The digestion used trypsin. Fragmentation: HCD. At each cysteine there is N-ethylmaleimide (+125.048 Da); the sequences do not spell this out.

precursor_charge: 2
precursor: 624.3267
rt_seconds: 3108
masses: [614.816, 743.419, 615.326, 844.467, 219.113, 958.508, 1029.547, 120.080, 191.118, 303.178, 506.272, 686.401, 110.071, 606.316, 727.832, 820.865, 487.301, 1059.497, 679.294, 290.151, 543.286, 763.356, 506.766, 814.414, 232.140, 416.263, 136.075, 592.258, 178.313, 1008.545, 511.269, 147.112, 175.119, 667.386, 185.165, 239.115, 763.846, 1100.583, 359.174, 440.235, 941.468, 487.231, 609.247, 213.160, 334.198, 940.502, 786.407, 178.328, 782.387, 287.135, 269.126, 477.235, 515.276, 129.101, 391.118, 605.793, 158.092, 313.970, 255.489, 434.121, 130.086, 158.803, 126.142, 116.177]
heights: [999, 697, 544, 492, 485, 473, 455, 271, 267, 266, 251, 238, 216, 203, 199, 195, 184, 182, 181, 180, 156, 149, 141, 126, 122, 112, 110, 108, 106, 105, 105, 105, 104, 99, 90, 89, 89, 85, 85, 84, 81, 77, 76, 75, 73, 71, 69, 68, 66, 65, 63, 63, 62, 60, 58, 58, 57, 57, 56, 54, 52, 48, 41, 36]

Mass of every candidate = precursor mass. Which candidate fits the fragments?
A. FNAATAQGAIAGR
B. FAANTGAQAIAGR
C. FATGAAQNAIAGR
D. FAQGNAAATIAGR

Chosen: B (FAANTGAQAIAGR). Ion matches (b and y): 8 for A, 14 for B, 9 for C and 9 for D.

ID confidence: 99%
Explained peaks: 743.419 is y8, 615.326 is prec-H2O++, 844.467 is y9, 219.113 is b2, 958.508 is y10, 1029.547 is y11, 120.080 is imm F, 191.118 is a2, 303.178 is y3, 506.272 is y11-H2O++, 686.401 is y7, 487.301 is y5, 290.151 is b3, 506.766 is y11-NH3++, 232.140 is y2, 416.263 is y4, 175.119 is y1, 1100.583 is y12, 487.231 is b5-H2O, 940.502 is y10-H2O, 287.135 is int ANT, 269.126 is int ANT-H2O, 515.276 is y11++, 158.092 is y1-NH3